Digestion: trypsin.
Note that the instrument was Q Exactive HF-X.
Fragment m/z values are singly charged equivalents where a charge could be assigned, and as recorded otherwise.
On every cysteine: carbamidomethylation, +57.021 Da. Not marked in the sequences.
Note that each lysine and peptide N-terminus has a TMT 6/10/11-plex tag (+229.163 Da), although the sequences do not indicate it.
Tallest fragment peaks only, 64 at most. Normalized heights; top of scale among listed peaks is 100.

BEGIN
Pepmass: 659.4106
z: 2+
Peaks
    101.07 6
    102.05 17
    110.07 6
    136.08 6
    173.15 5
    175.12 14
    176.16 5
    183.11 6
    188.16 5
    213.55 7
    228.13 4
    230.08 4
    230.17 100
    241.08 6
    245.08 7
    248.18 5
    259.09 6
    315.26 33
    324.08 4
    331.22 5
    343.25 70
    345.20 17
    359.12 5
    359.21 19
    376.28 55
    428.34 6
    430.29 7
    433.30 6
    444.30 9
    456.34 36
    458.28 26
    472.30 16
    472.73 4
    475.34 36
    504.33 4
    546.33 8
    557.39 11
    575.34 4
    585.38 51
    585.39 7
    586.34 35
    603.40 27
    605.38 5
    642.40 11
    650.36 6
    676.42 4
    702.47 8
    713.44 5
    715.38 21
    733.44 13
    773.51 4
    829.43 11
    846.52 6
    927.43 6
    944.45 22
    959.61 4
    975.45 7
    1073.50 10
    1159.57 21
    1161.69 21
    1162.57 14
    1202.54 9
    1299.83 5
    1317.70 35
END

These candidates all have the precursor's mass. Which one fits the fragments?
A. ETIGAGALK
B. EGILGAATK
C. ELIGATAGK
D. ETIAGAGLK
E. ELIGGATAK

Answer: C, ELIGATAGK. Series b and y, matched ions: 3 for A, 5 for B, 13 for C, 3 for D and 9 for E.

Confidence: 99%
Peaks accounted for: imm. E at 102.05, cleaved tag at 230.17, a1+ at 331.22, b1+ at 359.21, y1+ at 376.28, y2+ at 433.30, a2+ at 444.30, b2+ at 472.30, y3+ at 504.33, a3+ at 557.39, b3+ at 585.38, y4+ at 605.38, b4+ at 642.40, y5+ at 676.42, b5+ at 713.44, y6+ at 733.44, y7+ at 846.52, y8+ at 959.61